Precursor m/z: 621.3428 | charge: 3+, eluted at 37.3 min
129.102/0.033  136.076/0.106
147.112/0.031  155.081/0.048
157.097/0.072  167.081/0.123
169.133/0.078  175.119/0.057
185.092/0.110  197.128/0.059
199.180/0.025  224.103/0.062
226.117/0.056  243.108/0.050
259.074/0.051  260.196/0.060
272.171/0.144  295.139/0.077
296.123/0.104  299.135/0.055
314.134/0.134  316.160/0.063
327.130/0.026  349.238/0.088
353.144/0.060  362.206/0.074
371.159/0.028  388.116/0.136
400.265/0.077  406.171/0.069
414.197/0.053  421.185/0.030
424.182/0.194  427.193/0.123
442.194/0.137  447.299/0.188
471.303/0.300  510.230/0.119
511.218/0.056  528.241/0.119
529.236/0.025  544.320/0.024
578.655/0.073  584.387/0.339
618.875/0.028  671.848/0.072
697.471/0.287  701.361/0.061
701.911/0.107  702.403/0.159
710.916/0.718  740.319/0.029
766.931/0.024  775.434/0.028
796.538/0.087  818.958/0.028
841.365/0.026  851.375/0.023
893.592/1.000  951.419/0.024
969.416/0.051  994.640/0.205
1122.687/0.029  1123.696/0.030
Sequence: AGPSEPSNQTPVIIAKPR (prob. 0.99)
Modified residues: none; Elemental formula: C81H136N24O26; Calculated monoisotopic mass: 1861.0058 Da; Precursor error: +0.4 ppm; Share of listed intensity explained: 82%; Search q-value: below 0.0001
Annotation:
155.081	internal-GP
157.097	internal-PS-CO
167.081	internal-PS-H2O
169.133	internal-PV-CO
175.119	y1
185.092	internal-PS
197.128	internal-PV
226.117	b3
243.108	internal-NQ
272.171	y2
295.139	b4-H2O
296.123	internal-PSE-H2O
299.135	internal-PSN
314.134	internal-PSE
349.238	y6++
400.265	y3
414.197	a5
424.182	b5-H2O
427.193	internal-PSNQ
442.194	b5
447.299	y8++
471.303	y4
528.241	internal-PSNQT
578.655	y16+++
584.387	y5
618.875	y11++
697.471	y6
701.911	y13-H2O++
702.403	y13-NH3++
710.916	y13++
740.319	b8
766.931	y14-NH3++
775.434	y14++
796.538	y7
818.958	y15++
893.592	y8
951.419	b10-H2O
969.416	b10
994.640	y9
1122.687	y10
1123.696	y10 isotope

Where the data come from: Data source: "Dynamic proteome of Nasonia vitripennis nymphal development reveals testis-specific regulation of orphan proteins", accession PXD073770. The sample material stems from Nasonia vitripennis. Peptides were produced with trypsin as the protease. The experiment used Q Exactive HF as its mass spectrometer.